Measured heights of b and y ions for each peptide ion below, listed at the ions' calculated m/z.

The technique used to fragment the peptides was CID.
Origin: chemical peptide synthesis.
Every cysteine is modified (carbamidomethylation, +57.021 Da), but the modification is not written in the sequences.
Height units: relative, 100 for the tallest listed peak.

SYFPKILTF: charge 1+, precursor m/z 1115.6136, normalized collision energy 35
398.171 2 b3
493.302 1 y4
495.224 1 b4
621.397 5 y5
623.319 9 b5
718.450 100 y6
736.403 63 b6
849.487 71 b7
865.518 15 y7
950.535 40 b8

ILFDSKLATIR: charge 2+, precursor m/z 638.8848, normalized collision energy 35
227.175 9 b2
287.190 1 y5++
288.203 7 y2
351.237 1 y6++
374.244 2 b3
389.251 9 y3
394.753 16 y7++
409.245 1 b7++
452.267 7 y8++
460.288 21 y4
489.271 5 b4
495.287 1 b9++
525.801 100 y9++
551.829 3 b10++
573.372 37 y5
576.303 4 b5
582.343 43 y10++
701.467 13 y6
704.398 4 b6
788.499 25 y7
817.482 6 b7
888.519 5 b8
903.526 19 y8
989.567 5 b9
1050.594 34 y9
1102.651 5 b10
1163.678 1 y10

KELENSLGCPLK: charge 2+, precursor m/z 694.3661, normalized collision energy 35
258.145 9 b2
260.197 3 y2
344.197 1 y6++
351.177 5 b6++
357.250 50 y3
371.229 12 b3
407.719 1 b7++
436.230 1 b8++
444.734 1 y8++
500.271 19 b4
509.255 1 y9++
516.245 2 b9++
517.280 15 y4
564.771 5 b10++
565.797 2 y10++
574.302 66 y5
614.314 7 b5
621.313 4 b11++
630.319 2 y11++
687.386 29 y6
701.346 3 b6
774.418 45 y7
814.430 20 b7
871.452 18 b8
888.461 86 y8
1017.503 57 y9
1031.483 59 b9
1128.535 3 b10
1130.587 100 y10
1241.620 45 b11
1259.630 84 y11

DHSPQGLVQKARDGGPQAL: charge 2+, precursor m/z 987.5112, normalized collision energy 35
331.198 1 y3
340.125 1 b3
428.250 1 y4
437.178 1 b4
442.733 1 y9++
485.272 1 y5
542.293 2 y6
565.237 1 b5
570.810 1 y11++
581.304 1 b11++
620.344 1 y12++
622.258 1 b6
657.320 1 y7
659.355 1 b12++
676.886 1 y13++
705.397 1 y14++
716.868 7 b13++
735.342 2 b7
745.379 1 b14++
769.426 1 y15++
773.890 1 b15++
813.421 4 y8
817.952 26 y16++
822.416 1 b16++
834.410 3 b8
861.468 18 y17++
884.458 6 y9
886.445 5 b17++
921.964 18 b18++
929.998 100 y18++
962.469 2 b9
1012.553 3 y10
1090.564 2 b10
1140.612 5 y11
1161.601 1 b11
1239.680 4 y12
1317.702 3 b12
1352.765 1 y13
1409.786 2 y14
1432.729 7 b13
1489.751 1 b14
1537.844 1 y15
1546.772 1 b15
1634.897 4 y16
1721.929 1 y17

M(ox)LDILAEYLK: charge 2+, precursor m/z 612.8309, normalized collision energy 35
260.197 5 y2
261.127 32 b2
312.174 4 y5++
368.716 1 y6++
376.154 37 b3
423.260 21 y3
425.258 5 y7++
482.771 1 y8++
489.238 34 b4
539.313 1 y9++
552.303 25 y4
602.322 20 b5
623.340 61 y5
673.359 9 b6
736.424 95 y6
802.401 9 b7
849.508 45 y7
964.535 100 y8
965.465 59 b8
1077.619 7 y9
1078.549 11 b9

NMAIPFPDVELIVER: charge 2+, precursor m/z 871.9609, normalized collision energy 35
246.091 2 b2
304.162 1 y2
317.128 15 b3
403.230 1 y3
430.212 14 b4
516.314 1 y4
527.265 1 b5
535.298 1 y9++
608.832 1 y10++
629.398 1 y5
657.359 5 y11++
674.333 1 b6
713.901 5 y12++
749.419 1 y13++
758.441 1 y6
771.386 1 b7
814.939 1 y14++
857.509 1 y7
886.413 1 b8
972.536 1 y8
985.481 1 b9
1069.589 6 y9
1114.524 1 b10
1216.657 1 y10
1227.608 1 b11
1313.710 100 y11
1340.692 1 b12
1426.794 3 y12
1439.760 1 b13
1497.831 1 y13
1568.803 1 b14

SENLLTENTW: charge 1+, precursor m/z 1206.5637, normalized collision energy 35
420.188 1 y3
444.209 5 b4
549.230 2 y4
557.293 13 b5
650.278 23 y5
658.341 18 b6
763.362 12 y6
787.383 39 b7
876.446 7 y7
901.426 26 b8
990.489 9 y8
1002.474 100 b9

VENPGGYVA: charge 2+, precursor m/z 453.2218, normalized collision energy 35
189.123 13 y2
229.118 4 b2
343.161 15 b3
352.187 29 y3
409.208 100 y4
440.214 10 b4
466.230 4 y5
497.235 2 b5
554.257 7 b6
563.282 15 y6
677.325 2 y7
717.320 15 b7
806.368 1 y8
816.389 10 b8

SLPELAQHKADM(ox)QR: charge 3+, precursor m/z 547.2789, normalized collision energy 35
175.119 1 y1
201.123 2 b2
298.176 1 b3
303.178 1 y2
318.642 1 y5++
382.690 1 y6++
427.219 1 b4
450.213 1 y3
451.219 1 y7++
502.780 1 b9++
515.248 1 y8++
538.298 1 b10++
540.303 1 b5
550.767 1 y9++
565.240 1 y4
595.812 1 b11++
607.309 3 y10++
611.340 1 b6
636.277 1 y5
669.330 1 b12++
671.830 2 y11++
720.357 100 y12++
733.359 1 b13++
739.398 1 b7
764.372 1 y6
776.899 1 y13++
876.457 1 b8
901.431 1 y7
1004.552 1 b9
1029.489 1 y8
1100.527 1 y9
1213.611 1 y10

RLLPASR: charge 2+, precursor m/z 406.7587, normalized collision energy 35
175.119 59 y1
215.624 9 y4++
240.668 3 b4++
262.151 5 y2
270.192 8 b2
272.166 4 y5++
276.187 2 b5++
319.703 3 b6++
328.708 3 y6++
383.277 82 b3
430.241 62 y4
480.329 4 b4
543.325 60 y5
551.366 67 b5
638.398 88 b6
656.409 100 y6

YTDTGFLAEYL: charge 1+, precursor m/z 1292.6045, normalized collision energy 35
380.145 1 b3
424.208 1 y3
481.193 1 b4
495.245 1 y4
538.214 1 b5
608.329 5 y5
685.283 6 b6
755.397 3 y6
798.367 19 b7
812.419 3 y7
869.404 24 b8
913.467 4 y8
998.447 68 b9
1028.494 4 y9
1129.541 1 y10
1161.510 100 b10

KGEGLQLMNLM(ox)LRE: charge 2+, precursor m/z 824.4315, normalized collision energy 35
304.162 3 y2
315.166 3 b3
372.188 3 b4
417.246 7 y3
429.231 2 b8++
485.272 11 b5
486.253 3 b9++
518.270 2 y8++
564.281 13 y4
582.299 3 y9++
613.330 15 b6
616.312 7 b11++
667.352 3 y11++
672.854 6 b12++
677.365 43 y5
726.414 12 b7
750.905 100 b13++
760.384 33 y13++
791.408 52 y6
857.455 12 b8
922.448 23 y7
971.498 17 b9
1035.533 24 y8
1084.582 8 b10
1163.591 19 y9
1231.617 4 b11
1276.675 5 y10
1333.697 12 y11
1344.701 4 b12
1462.739 1 y12
1500.802 2 b13
1519.761 12 y13

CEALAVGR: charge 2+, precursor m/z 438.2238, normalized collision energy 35
175.119 2 y1
232.140 28 y2
258.169 1 y5++
290.081 46 b2
293.687 1 y6++
331.209 26 y3
358.208 5 y7++
361.118 54 b3
402.246 81 y4
474.202 25 b4
515.330 44 y5
545.239 10 b5
586.367 100 y6
644.307 10 b6
701.329 2 b7
715.410 2 y7

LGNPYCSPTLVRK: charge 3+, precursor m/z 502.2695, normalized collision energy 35
147.113 1 y1
152.111 1 y2++
171.113 3 b2
258.187 1 y4++
285.156 10 b3
303.214 1 y2
357.237 1 y6++
382.208 1 b4
400.753 2 y7++
402.282 1 y3
480.768 4 y8++
515.366 1 y4
545.272 1 b5
562.300 5 y9++
610.826 100 y10++
616.414 1 y5
667.848 33 y11++
679.848 1 b12++
696.359 39 y12++
705.302 1 b6
713.467 1 y6
792.334 1 b7
800.499 1 y7
889.387 1 b8
960.530 1 y8
990.435 1 b9
1123.593 1 y9
1202.587 1 b11